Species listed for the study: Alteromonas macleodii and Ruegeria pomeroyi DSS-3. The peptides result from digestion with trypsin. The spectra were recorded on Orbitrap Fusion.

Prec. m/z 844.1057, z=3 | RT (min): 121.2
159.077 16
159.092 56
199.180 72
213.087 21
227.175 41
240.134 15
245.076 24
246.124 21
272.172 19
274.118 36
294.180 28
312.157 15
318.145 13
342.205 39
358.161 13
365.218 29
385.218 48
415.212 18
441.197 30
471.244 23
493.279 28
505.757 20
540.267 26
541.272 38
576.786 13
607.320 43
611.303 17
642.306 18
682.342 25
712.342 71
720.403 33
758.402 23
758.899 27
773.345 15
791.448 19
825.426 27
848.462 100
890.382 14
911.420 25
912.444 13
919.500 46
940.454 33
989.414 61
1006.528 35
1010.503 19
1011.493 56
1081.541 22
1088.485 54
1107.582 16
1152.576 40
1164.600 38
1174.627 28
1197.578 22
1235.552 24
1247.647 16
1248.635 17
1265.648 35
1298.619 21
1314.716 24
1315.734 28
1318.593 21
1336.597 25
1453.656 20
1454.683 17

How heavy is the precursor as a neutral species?
A neutral mass of 2529.295 Da follows from (m/z − 1.00728) × 3.

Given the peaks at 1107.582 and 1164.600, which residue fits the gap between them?
The observed gap, 57.018, agrees with the residue mass of glycine (G), 57.021.

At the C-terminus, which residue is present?
K, lysine.

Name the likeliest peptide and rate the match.
LLDEPDVEVAAITGTSAGALNGAAFK - 0.99

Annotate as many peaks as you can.
848.462 is y9 | 199.180 is a2 | 919.500 is y10 | 607.320 is y6 | 227.175 is b2 | 1152.576 is b11 | 342.205 is b3 | 1164.600 is y13 | 1265.648 is p 2+ | 1006.528 is y11 | 720.403 is y7 | 441.197 is int EPDV | 365.218 is y3 | 294.180 is y2 | 493.279 is y5 | 540.267 is int PDVEV | 245.076 is int DE | 471.244 is b4 | 1081.541 is b10 | 213.087 is int PD | 791.448 is y8 | 1010.503 is b9 | 611.303 is int PDVEVA | 159.077 is int TG | 1107.582 is y12 | 1247.647 is b12-H2O | 312.157 is int PDV | 358.161 is int LDE
Looks chimeric with: RLDPC[Carbamidomethyl]MSEVFTWADLPEAHMK (3+), giving 385.218 is b3 | 415.212 is y3 | 642.306 is b5 | 712.342 is y6 | 773.345 is b6 | 825.426 is y7 | 940.454 is y8 | 989.414 is b8 | 1011.493 is y9 | 1088.485 is b9 | 1197.578 is y10 | 1235.552 is b10 | 1298.619 is y11 | 1336.597 is b11